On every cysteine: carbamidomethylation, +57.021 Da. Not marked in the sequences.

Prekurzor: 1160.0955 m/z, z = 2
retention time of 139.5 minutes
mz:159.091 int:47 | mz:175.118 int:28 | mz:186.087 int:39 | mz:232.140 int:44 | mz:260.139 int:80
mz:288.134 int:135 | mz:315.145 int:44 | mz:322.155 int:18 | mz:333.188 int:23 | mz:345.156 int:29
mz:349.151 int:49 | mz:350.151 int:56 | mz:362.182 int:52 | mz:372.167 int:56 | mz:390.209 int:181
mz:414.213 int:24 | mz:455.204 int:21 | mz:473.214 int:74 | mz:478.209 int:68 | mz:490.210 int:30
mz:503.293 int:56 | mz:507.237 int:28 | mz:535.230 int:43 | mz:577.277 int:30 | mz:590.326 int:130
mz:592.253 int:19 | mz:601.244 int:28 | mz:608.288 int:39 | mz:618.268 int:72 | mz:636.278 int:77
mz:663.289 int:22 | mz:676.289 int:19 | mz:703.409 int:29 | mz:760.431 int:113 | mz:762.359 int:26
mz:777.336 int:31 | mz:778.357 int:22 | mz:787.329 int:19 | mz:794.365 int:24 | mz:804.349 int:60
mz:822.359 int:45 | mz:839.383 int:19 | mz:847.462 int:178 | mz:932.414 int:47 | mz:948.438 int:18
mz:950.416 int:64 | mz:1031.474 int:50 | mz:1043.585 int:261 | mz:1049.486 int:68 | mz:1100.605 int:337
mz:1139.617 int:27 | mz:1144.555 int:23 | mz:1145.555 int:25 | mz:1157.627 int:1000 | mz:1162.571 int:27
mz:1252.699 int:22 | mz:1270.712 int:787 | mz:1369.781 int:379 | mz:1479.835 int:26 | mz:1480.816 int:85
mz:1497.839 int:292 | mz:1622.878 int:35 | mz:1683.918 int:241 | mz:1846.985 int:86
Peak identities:
y1	175.12
y2	232.14
y3	333.19
y4	390.21
y5	503.29
y6	590.33
y7	703.41
y8	760.43
y9	847.46
y11	1043.59
y12	1100.61
y13	1157.63
y14	1270.71
y15	1369.78
y16	1497.84
y17	1683.92
y18	1846.99
b2	288.13
b3	345.16
b4	473.21
b5	636.28
b6	822.36
b7	950.42
b8	1049.49
b9	1162.57
y13-H2O	1139.62
y14-H2O	1252.70
y16-H2O	1479.84
y16-NH3	1480.82
b4-H2O	455.20
b5-H2O	618.27
b6-H2O	804.35
b7-H2O	932.41
b8-H2O	1031.47
b9-H2O	1144.56
a2	260.14
a6	794.37
int(GQ)	186.09
int(WQ)	315.15
int(YW-CO)	322.16
int(GQY)	349.15
int(YW)	350.15
int(WGQ)	372.17
int(WQV)	414.21
int(QYW)	478.21
int(WGQY)	535.23
int(YWQV)	577.28
Imm-W	159.09
b9-H2O M+1	1145.56
Top hit: TWGQYWQVLGGPVSGLSIGTGR [0.99]
Monoisotopic mass: 2318.1808 Da | Precursor error: -1.9 ppm | Matched intensity: 93% | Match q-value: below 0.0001 | Protein match: Melanocyte protein PMEL (PMEL, P40967) | Position in protein: 155-176 | Protein's organism: Homo sapiens | Precursor neutral mass: 2318.176 Da | Order taken from the database: T1-W2, P12-V13

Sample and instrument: The specimen is from Homo sapiens. Sample details: material: retinal pigment epithelium, organelle-enriched fraction; clinical group: early AMD (Minnesota Grading System stage 2). Enzyme: trypsin. These spectra were measured on Orbitrap Fusion Lumos.